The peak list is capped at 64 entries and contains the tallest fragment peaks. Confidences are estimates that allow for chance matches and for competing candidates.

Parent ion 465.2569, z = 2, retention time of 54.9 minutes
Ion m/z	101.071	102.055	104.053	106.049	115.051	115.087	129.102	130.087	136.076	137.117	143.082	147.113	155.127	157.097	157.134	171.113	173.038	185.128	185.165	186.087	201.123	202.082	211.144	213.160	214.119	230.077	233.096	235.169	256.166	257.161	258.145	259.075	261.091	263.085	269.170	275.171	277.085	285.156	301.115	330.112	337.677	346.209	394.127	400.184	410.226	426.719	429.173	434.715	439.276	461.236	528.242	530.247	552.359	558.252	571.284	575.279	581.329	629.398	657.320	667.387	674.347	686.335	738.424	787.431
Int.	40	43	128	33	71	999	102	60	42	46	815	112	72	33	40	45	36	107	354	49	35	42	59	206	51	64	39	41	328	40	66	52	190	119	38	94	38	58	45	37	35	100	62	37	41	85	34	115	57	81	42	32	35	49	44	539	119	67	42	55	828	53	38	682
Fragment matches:
147.113 y1
275.171 y2
346.209 y3
461.236 y4
575.279 y5
674.347 y6
337.677 y6^2+
787.431 y7
143.082 b1
256.166 b2
129.102 y1-H2O
130.087 y1-NH3
257.161 y2-H2O
258.145 y2-NH3
558.252 y5-NH3
657.320 y6-NH3
115.087 a1
185.165 int. LV-CO
202.082 int. ND-CO
213.160 int. LV
214.119 int. VN
230.077 int. ND
301.115 int. NDA
400.184 int. VNDA
429.173 int. NDAQ
101.071 imm Q
Candidate: (carb)-VLVNDAQK [firm]
Modified residues: carbamylation on the N-terminus | Elemental formula: C39H68N12O14 | Calculated mass: 928.4978 Da | Mass error: +1.6 ppm | Cleavages seen: 7 of 7 | Protein's organism: Homo sapiens | Neutral mass: 928.499 Da | Order taken from the database: none

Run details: Species: Homo sapiens. Conditions of this sample: material: cells; strain: 143B.TK- and its rho0 derivative (mixed); method: SILAC labelling, Q Exactive; silac mix: rho0 cells versus parental 143B.TK- cells. The proteins had been digested by trypsin. Fragmented using HCD.